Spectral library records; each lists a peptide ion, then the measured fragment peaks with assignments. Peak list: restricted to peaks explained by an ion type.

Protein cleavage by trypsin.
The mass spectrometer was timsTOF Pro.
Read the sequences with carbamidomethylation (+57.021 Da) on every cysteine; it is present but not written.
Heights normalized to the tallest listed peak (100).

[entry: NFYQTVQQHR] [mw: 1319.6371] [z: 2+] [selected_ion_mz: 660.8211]
mz	Int.	annotation
234.117	8	a2
407.169	10	b3-H2O
425.177	37	b3
553.231	7	b4
568.288	53	y4
650.322	8	y5-NH3
651.812	11	parent-H2O^2
667.355	32	y5
768.400	100	y6
879.437	8	y7-NH3
896.458	43	y7
1042.502	7	y8-NH3
1059.514	28	y8
Confidence: 0.99